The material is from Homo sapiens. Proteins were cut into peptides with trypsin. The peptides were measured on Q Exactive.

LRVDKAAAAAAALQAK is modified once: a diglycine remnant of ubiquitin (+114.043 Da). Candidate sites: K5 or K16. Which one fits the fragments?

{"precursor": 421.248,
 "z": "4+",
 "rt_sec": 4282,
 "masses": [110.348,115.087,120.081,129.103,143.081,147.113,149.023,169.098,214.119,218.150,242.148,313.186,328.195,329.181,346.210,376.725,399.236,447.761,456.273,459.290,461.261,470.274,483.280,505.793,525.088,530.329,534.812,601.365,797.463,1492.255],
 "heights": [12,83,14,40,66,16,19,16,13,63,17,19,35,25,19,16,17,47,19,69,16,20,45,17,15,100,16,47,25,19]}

The assignment to K5 agrees with y2 at 218.150, y4 at 459.290 and y5 at 530.329, while the assignment to K16 does not. Result: site K5, LRVDK(gg)AAAAAAALQAK.

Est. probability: 0.99
Annotation: [(147.11, "y1"), (218.15, "y2"), (346.21, "y3"), (459.29, "y4"), (530.33, "y5"), (601.37, "y6"), (797.46, "b6"), (399.24, "b6++"), (470.27, "b8++"), (505.79, "b9++"), (129.10, "y1-H2O"), (329.18, "y3-NH3"), (328.20, "y7-NH3++"), (461.26, "b8-H2O++"), (115.09, "AA-CO internal"), (143.08, "AA internal"), (214.12, "AAA internal"), (242.15, "LQ internal"), (313.19, "ALQ internal")]